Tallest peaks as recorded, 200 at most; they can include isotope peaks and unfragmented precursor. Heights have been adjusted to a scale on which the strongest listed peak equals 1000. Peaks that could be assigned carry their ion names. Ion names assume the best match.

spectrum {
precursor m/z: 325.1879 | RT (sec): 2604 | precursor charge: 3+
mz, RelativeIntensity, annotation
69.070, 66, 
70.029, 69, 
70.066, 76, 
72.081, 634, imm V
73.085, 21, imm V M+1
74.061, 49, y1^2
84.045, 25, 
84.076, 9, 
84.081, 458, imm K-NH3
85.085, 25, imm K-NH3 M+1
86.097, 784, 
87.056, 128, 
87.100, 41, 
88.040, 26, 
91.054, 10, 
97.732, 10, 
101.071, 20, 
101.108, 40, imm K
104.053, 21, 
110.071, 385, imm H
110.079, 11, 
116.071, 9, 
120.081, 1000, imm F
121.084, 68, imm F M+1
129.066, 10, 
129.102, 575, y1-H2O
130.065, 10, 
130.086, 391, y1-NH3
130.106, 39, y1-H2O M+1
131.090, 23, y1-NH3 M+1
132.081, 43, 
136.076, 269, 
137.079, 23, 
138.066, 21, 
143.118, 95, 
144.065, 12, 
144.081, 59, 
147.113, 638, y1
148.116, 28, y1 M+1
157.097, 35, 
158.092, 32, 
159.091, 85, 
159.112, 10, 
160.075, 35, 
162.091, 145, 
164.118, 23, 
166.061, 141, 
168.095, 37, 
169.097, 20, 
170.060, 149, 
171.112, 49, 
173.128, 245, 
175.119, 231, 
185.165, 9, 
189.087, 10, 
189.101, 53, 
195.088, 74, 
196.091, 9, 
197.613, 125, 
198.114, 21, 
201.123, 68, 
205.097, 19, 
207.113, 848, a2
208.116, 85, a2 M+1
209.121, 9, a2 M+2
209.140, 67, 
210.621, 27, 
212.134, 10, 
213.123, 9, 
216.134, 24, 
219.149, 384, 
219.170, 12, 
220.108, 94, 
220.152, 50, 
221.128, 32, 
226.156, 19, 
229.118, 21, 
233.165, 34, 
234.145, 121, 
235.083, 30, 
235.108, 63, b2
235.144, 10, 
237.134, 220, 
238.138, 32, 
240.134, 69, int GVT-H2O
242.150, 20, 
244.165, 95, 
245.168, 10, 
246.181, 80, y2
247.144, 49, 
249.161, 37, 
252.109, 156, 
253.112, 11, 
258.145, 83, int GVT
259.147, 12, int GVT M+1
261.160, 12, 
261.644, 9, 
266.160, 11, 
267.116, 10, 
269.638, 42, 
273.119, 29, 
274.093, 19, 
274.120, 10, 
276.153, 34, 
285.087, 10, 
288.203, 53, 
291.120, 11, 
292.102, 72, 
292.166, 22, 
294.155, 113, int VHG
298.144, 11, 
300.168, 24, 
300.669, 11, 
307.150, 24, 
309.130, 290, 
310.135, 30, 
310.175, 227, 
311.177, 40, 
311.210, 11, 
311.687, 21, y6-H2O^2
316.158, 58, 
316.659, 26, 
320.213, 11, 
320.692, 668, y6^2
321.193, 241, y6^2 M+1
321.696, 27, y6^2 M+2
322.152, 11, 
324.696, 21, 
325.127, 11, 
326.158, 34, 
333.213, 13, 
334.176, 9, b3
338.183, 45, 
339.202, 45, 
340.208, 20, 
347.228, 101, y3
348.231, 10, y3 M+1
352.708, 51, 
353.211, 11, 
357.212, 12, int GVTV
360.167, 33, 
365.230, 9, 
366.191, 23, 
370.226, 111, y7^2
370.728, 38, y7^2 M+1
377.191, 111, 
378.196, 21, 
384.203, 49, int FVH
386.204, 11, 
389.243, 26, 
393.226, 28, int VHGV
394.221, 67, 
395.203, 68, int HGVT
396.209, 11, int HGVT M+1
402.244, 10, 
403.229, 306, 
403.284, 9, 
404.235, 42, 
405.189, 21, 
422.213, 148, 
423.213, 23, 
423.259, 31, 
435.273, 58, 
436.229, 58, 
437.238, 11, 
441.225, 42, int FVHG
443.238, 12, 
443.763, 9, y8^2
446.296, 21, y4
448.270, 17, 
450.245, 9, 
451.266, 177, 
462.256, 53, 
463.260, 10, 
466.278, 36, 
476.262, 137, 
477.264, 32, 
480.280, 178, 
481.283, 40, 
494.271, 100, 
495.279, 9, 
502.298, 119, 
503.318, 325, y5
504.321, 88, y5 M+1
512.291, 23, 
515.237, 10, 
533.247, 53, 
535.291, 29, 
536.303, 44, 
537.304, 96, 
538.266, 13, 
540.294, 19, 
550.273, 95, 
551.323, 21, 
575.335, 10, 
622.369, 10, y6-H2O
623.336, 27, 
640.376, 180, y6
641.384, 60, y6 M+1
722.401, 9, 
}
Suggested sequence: SFVHGVTVK
How sure: almost certain, 99%
PTMs: none
Chemical formula: C45H72N12O12
Mass error: +2.7 ppm
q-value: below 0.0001
Stretches of unproven order: none
Apparently also in the isolation window: NHGIAGLYK [z=3] - b2 = 252.109, b3 = 309.130, y2 = 310.175, b4 = 422.213, y3 = 423.259, y4 = 480.280, b6 = 550.273

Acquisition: Taxonomy: Mus musculus. Peptides were generated by digestion with trypsin. Recorded with HCD fragmentation (instrument: Q Exactive Plus).